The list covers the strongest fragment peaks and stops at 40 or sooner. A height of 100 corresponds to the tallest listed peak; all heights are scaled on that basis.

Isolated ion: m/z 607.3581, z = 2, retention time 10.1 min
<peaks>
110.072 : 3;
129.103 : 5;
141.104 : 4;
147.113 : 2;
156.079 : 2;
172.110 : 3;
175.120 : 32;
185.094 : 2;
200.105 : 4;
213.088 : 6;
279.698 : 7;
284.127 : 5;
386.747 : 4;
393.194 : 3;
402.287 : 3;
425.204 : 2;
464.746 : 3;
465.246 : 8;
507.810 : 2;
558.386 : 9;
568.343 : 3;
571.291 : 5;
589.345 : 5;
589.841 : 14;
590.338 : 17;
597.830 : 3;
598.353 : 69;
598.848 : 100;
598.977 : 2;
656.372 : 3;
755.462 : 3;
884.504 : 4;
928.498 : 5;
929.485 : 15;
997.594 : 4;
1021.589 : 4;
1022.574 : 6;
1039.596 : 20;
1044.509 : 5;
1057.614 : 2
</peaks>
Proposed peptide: QALEVDRVKR
How sure: 95%
Modified residues: none
Elemental formula: C51H92N18O16
Calculated mass: 1212.6939 Da
Error: +6.4 ppm
Share of listed intensity explained: 67%
Cleavages seen: 5 of 9
Precursor neutral mass: 1212.702 Da
Residues whose order the peaks leave open: Q1-A2, L3-E4, V5-D6, V8-K9
Annotated peaks: 175.120 (y1); 402.287 (y3); 558.386 (y4); 386.747 (y6^2); 507.810 (y8^2); 200.105 (b2); 1039.596 (b9); 755.462 (y6-NH3); 884.504 (y7-NH3); 997.594 (y8-NH3); 425.204 (b4-NH3); 1021.589 (b9-H2O); 1022.574 (b9-NH3); 172.110 (a2); 598.353 (prec-H2O^2); 598.848 (prec-NH3^2)

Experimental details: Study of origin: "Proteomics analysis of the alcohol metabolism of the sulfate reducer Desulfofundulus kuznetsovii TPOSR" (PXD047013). Species sampled: Desulfofundulus sp. TPOSR. Sample conditions: strain: TPOSR (DSM 110707); genome: GCF_011393055.1; material: cells; treatment: methanol (20 mM) as electron donor; time: mid-exponential phase. Protein cleavage by trypsin. Mass spectrometer: Orbitrap Exploris 480. Fragmentation method: HCD.